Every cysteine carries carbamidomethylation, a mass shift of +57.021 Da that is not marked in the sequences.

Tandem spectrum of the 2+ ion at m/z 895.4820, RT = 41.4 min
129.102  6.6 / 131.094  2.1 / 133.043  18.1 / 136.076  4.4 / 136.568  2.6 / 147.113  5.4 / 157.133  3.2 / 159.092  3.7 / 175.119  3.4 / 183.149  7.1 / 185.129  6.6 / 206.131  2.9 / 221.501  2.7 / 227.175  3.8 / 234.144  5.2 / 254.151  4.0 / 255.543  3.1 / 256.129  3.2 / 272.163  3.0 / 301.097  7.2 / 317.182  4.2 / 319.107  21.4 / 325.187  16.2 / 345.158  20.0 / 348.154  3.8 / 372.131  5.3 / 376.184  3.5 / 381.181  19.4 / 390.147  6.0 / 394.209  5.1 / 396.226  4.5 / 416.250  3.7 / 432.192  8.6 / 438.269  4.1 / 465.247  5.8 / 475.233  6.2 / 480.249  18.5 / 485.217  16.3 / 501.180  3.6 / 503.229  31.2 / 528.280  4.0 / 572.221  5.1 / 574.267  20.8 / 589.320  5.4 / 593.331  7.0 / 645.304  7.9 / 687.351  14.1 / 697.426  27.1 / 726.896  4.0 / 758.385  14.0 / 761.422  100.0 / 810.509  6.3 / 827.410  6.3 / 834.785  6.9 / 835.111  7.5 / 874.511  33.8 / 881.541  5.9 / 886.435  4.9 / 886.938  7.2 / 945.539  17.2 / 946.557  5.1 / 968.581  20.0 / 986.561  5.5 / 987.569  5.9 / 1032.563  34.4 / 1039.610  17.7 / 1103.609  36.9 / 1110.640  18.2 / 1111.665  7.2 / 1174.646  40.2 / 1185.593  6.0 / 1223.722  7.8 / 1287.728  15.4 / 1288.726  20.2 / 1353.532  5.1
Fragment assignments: [(129.102, "y1-H2O+"), (133.043, "imm C(cam)"), (147.113, "y1+"), (157.133, "a2+"), (185.129, "b2+"), (234.144, "y2+"), (301.097, "internal CSA-H2O"), (317.182, "y3-CH4SO+"), (319.107, "internal CSA"), (345.158, "b3+"), (381.181, "y3+"), (416.250, "y4-CH4SO+"), (432.192, "b4+"), (475.233, "a5+"), (480.249, "y4+"), (485.217, "b5-H2O+"), (503.229, "b5+"), (593.331, "y5+"), (687.351, "b7+"), (697.426, "y7-CH4SO+"), (758.385, "b8+"), (761.422, "y7+"), (810.509, "y8-CH4SO+"), (827.410, "b9-H2O+"), (874.511, "y8+"), (881.541, "y9-CH4SO+"), (945.539, "y9+"), (968.581, "y10-CH4SO+"), (1032.563, "y10+"), (1039.610, "y11-CH4SO+"), (1103.609, "y11+"), (1174.646, "y12+"), (1287.728, "y13+"), (1288.726, "y13+ isotope")]
Plausible peptides:
  AICSALAASALPALVM[+15.9949]SK: almost certain, 99%
PTMs: oxidation on M16; Elemental formula: C77H136N20O24S2; Monoisotopic mass: 1788.9478 Da; Precursor error: +0.9 ppm; Matched intensity: 72%; Bond coverage: 15 of 17; Source protein: Large ribosomal subunit protein uL4 (RPL4, P36578); Species: Homo sapiens; Precursor neutral mass: 1788.949 Da

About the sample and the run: The sample under study is from Homo sapiens. The sample: run type: fraction series; strain: Hep3B; material: cells; health: hepatocellular carcinoma; method: Q Exactive, data-dependent LC-MS/MS; fraction: fraction 20. MS/MS fragmentation: HCD.